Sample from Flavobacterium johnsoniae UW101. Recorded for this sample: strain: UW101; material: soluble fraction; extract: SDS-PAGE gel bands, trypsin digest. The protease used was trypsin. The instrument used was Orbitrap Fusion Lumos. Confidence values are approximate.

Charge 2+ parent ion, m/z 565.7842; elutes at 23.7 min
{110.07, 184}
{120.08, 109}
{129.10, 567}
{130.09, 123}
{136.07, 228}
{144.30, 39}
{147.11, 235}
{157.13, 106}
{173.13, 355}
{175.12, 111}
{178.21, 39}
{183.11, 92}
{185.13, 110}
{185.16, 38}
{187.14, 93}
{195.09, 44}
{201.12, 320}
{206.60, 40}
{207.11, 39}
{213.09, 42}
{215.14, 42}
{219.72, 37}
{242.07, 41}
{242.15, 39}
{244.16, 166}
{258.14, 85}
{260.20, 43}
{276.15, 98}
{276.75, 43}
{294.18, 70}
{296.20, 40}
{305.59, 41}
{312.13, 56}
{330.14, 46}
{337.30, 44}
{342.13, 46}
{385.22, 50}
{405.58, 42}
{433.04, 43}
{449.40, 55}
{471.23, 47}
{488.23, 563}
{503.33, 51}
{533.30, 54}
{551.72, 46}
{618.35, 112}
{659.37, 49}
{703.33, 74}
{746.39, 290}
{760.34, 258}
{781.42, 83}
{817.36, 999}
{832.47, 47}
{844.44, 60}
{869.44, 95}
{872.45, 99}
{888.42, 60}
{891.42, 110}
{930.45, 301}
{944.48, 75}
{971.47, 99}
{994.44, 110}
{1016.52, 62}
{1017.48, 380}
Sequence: ISIGGSQPDEK
Posterior probability: 99%
Mods: none
Molecular formula: C47H79N13O19
Error: -6.8 ppm
Intensity explained: 57%
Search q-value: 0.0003
Neutral mass: 1129.554 Da
Order not shown by the fragments: S6-Q7, P8-D9
Peak identities: y(8) = 817.36 | y(1)-H2O = 129.10 | y(4) = 488.23 | y(10) = 1017.48 | a(2) = 173.13 | b(2) = 201.12 | y(9) = 930.45 | y(7) = 760.34 | y(1) = 147.11 | y(1)-NH3 = 130.09 | y(2) = 276.15 | b(2)-H2O = 183.11 | y(2)-H2O = 258.14 | y(6) = 703.33 | int PDE = 342.13 | int GGSQ = 330.14 | int PD = 213.09 | b(3)-H2O = 296.20